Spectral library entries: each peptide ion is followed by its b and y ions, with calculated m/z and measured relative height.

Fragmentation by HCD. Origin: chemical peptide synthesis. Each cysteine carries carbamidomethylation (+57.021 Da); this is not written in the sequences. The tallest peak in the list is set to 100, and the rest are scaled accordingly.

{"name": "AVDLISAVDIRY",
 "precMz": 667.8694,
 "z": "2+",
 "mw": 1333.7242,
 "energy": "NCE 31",
 "mz": [1164.626, 1049.599, 936.515, 823.431, 736.399, 665.362, 599.340, 566.293, 512.308, 451.266, 399.224, 338.182, 286.140, 171.113],
 "intensity": [21, 9, 39, 100, 23, 13, 2, 12, 7, 35, 35, 7, 67, 19],
 "assignment": ["y10", "y9", "y8", "y7", "y6", "y5", "b6", "y4", "b5", "y3", "b4", "y2", "b3", "b2"]}

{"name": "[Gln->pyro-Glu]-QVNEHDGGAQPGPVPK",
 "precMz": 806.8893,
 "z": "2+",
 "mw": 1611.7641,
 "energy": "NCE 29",
 "mz": [1369.613, 1270.545, 1173.492, 1159.585, 1116.470, 1022.527, 1019.418, 907.500, 891.359, 850.478, 820.322, 793.457, 763.301, 722.420, 706.279, 701.839, 685.310, 644.818, 594.361, 591.252, 587.250, 580.296, 558.739, 510.212, 497.308, 454.193, 446.183, 440.287, 343.234, 325.151, 244.166, 147.113],
 "intensity": [38, 1, 16, 7, 2, 42, 64, 25, 13, 4, 4, 2, 6, 2, 25, 4, 1, 3, 51, 30, 2, 23, 2, 4, 4, 1, 1, 5, 2, 8, 100, 6],
 "assignment": ["b14", "b13", "b12", "y12", "b11", "y11", "b10", "y10", "b9", "y9", "b8", "y8", "b7", "y7", "b6", "y14++", "b14++", "y13++", "y6", "b5", "b12++", "y12++", "b11++", "b10++", "y5", "b4", "b9++", "y4", "y3", "b3", "y2", "y1"]}

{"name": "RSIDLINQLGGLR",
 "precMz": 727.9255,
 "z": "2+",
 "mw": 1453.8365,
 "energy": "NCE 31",
 "mz": [1298.743, 983.600, 698.420, 472.251, 175.119],
 "intensity": [25, 88, 25, 100, 25],
 "assignment": ["y12", "y9", "b6", "b4", "y1"]}

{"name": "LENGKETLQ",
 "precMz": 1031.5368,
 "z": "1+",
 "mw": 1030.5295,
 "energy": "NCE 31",
 "mz": [885.468, 789.410, 772.384, 675.367, 671.336, 618.346, 542.293, 414.198, 357.177, 260.160, 243.134, 147.076],
 "intensity": [59, 26, 57, 19, 100, 16, 43, 24, 17, 6, 29, 12],
 "assignment": ["b8", "y7", "b7", "y6", "b6", "y5", "b5", "b4", "b3", "y2", "b2", "y1"]}

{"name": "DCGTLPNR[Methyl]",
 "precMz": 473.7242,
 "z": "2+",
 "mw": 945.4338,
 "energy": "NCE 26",
 "mz": [671.383, 614.362, 547.218, 513.314, 434.134, 416.211, 400.230, 333.086, 303.178, 276.065, 189.135],
 "intensity": [100, 18, 3, 27, 9, 5, 71, 6, 2, 30, 3],
 "assignment": ["y6", "y5", "b5", "y4", "b4", "y7++", "y3", "b3", "y2", "b2", "y1"]}

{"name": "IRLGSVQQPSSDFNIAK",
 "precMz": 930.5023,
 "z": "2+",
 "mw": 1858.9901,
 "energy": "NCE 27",
 "mz": [1642.855, 1529.771, 1268.659, 978.489, 882.516, 857.450, 821.931, 765.389, 754.457, 592.345, 331.234, 218.150, 147.113],
 "intensity": [33, 33, 50, 33, 100, 17, 33, 50, 33, 50, 17, 67, 33],
 "assignment": ["b15", "b14", "b12", "y9", "b8", "b16++", "b15++", "b14++", "b7", "y5", "y3", "y2", "y1"]}

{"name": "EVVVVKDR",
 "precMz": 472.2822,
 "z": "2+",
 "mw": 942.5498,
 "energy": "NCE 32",
 "mz": [715.446, 616.378, 517.309, 427.255, 418.241, 407.761, 358.227, 328.187, 308.692, 290.146, 229.118, 175.119],
 "intensity": [93, 96, 100, 6, 45, 5, 32, 18, 22, 9, 50, 30],
 "assignment": ["y6", "y5", "y4", "b4", "y3", "y7++", "y6++", "b3", "y5++", "y2", "b2", "y1"]}

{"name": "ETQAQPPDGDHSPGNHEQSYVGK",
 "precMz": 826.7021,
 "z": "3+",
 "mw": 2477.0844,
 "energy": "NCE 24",
 "mz": [1439.666, 1215.575, 1060.475, 1024.956, 960.927, 912.401, 806.361, 558.252, 430.193, 359.156],
 "intensity": [2, 1, 7, 3, 100, 5, 4, 12, 6, 5],
 "assignment": ["y13", "y11", "y20++", "y19++", "y18++", "y17++", "y15++", "b5", "b4", "b3"]}

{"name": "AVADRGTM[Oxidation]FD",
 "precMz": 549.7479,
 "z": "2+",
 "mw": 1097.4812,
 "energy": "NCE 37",
 "mz": [1027.451, 928.383, 857.346, 818.383, 742.319, 671.347, 570.299, 513.278, 483.229, 428.149, 336.177, 281.113, 242.150, 171.113, 134.045],
 "intensity": [5, 88, 16, 45, 8, 23, 5, 9, 3, 5, 3, 50, 6, 100, 14],
 "assignment": ["y9", "y8", "y7", "b8", "y6", "b7", "b6", "b5", "b9++", "y3", "b7++", "y2", "b3", "b2", "y1"]}

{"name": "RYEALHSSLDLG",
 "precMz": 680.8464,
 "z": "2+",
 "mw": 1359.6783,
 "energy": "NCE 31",
 "mz": [1172.569, 944.458, 857.426, 770.394, 728.357, 643.330, 633.336, 586.788, 529.275, 472.733, 449.214, 429.217, 385.701, 189.123],
 "intensity": [2, 1, 2, 10, 2, 10, 12, 100, 5, 12, 2, 11, 10, 2],
 "assignment": ["b10", "b8", "b7", "b6", "y7", "b11++", "b5", "b10++", "b9++", "b8++", "b3", "b7++", "b6++", "y2"]}